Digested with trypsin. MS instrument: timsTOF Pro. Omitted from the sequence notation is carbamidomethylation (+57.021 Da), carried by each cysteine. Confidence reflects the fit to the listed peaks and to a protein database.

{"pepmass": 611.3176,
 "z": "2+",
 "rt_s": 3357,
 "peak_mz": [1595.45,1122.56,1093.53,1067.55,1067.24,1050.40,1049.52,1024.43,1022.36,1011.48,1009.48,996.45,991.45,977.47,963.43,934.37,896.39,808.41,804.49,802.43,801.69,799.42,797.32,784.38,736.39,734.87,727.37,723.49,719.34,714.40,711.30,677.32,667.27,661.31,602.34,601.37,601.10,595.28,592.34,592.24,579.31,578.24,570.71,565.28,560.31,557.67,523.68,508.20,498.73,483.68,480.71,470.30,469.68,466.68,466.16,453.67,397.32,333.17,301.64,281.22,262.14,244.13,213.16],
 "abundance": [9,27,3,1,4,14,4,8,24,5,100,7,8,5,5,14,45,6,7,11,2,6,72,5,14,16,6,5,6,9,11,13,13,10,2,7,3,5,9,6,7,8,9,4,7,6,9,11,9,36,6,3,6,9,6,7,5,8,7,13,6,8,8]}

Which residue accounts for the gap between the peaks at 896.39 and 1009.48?
It works out to 113.09, which fits leucine or isoleucine (L/I) (residue mass 113.08).

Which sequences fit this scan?
VLLVSDDFADK
Match probability: 0.99

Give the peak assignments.
213.16 b2, 244.13 y2-H2O, 262.14 y2, 333.17 y3, 578.24 y5-NH3, 595.28 y5, 797.32 y7, 896.39 y8, 1009.48 y9, 1122.56 y10

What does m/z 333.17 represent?
At m/z 333.17 the ion is y3, which denotes the last 3 residues (ADK), charge 1+.

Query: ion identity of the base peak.
The ion y9 accounts for m/z 1009.48: the last 9 residues (LVSDDFADK), charge 1+.

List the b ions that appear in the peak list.
b2.